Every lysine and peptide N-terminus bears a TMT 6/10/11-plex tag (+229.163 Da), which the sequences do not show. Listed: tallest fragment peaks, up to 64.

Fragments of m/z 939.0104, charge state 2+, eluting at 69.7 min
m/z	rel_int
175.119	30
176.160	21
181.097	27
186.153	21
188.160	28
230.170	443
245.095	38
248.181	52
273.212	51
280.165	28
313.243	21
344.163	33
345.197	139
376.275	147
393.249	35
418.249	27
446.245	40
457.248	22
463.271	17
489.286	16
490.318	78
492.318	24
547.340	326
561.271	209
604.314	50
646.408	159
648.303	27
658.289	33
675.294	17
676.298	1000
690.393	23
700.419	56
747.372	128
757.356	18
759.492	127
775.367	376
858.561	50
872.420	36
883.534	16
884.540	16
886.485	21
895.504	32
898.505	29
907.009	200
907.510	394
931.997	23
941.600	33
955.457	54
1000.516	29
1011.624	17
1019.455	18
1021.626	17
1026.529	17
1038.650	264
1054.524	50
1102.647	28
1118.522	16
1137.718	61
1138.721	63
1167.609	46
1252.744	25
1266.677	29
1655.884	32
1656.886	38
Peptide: DTDDVPM[Oxidation]VLVGNK
Estimated confidence: 99%
Mods: oxidation on M7
Chemical formula: C75[13C]8H139N17[15N]2O27S
Theoretical neutral mass: 1876.0018 Da
Precursor mass error: +2.4 ppm
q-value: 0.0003
Protein match: Ras-related protein Rap1 (Rap1, P08645)
Precursor neutral mass: 1876.006 Da
Peak identities: {"376.275": "y1", "490.318": "y2", "547.340": "y3", "646.408": "y4", "759.492": "y5", "858.561": "y6", "1102.647": "y8", "345.197": "b1", "446.245": "b2", "561.271": "b3", "676.298": "b4", "775.367": "b5", "872.420": "b6", "1019.455": "b7", "1118.522": "b8", "941.600": "y7-CH4SO", "1038.650": "y8-CH4SO", "1137.718": "y9-CH4SO", "1252.744": "y10-CH4SO", "658.289": "b4-H2O", "757.356": "b5-H2O", "955.457": "b7-CH4SO", "1054.524": "b8-CH4SO", "1167.609": "b9-CH4SO", "1266.677": "b10-CH4SO", "418.249": "a2", "648.303": "a4", "747.372": "a5", "907.009": "p-CH4SO++", "245.095": "internal PM[Oxidation]", "344.163": "internal VPM[Oxidation]", "457.248": "internal PM[Oxidation]VL", "230.170": "cleaved tag", "907.510": "p-CH4SO++ isotope", "1138.721": "y9-CH4SO isotope"}

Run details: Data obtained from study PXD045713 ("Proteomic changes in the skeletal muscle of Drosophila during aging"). This one is from Drosophila melanogaster. Protein cleavage by trypsin. MS/MS on Orbitrap Fusion, fragmentation by HCD.